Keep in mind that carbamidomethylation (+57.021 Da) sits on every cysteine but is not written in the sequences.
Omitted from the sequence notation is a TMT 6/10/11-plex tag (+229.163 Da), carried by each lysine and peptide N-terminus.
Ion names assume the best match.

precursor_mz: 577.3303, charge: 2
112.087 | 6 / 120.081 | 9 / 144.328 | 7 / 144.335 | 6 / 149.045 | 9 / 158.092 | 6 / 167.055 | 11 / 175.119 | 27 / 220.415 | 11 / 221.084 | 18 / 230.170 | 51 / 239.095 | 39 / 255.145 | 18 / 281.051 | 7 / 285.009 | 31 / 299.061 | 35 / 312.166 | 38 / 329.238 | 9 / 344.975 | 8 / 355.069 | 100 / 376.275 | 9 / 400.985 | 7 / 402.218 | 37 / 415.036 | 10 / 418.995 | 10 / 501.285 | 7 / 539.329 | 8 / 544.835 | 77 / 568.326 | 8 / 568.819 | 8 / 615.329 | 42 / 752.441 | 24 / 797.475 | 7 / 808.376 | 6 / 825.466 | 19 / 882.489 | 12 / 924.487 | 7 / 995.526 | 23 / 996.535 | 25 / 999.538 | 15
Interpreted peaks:
175.119  y_1 +R
539.329  y_5
752.441  y_7 +VN
402.218  b_2 +GD
501.285  b_3 +V
615.329  b_4 +N
825.466  b_6 +PI
882.489  b_7 +G
158.092  y_1-NH3
255.145  y_2-NH3
312.166  y_3-NH3
797.475  a_6
568.326  parent-H2O²⁺
568.819  parent-NH3²⁺
112.087  imm R-NH3
230.170  intact tag
Rank 1: GDVNPIGPR - 0.99
Modifications: only the fixed ones; Elemental formula: C47[13C]4H85N14[15N]O15; Precursor error: +0.6 ppm; Share of listed intensity explained: 39%; Cleavages seen: 6 of 8; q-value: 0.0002; Protein: UDP-glucuronate decarboxylase (DQK91_06120, A0A6P1ZI53); Protein's organism: Oceanidesulfovibrio marinus; Order not shown by the fragments: G1-D2, P5-I6

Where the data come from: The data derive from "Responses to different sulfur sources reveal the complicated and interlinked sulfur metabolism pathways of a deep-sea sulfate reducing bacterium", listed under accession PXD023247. The sample was sourced from Oceanidesulfovibrio marinus. Enzyme: trypsin. Mass spectrometer: Q Exactive Plus. Fragmentation method: HCD.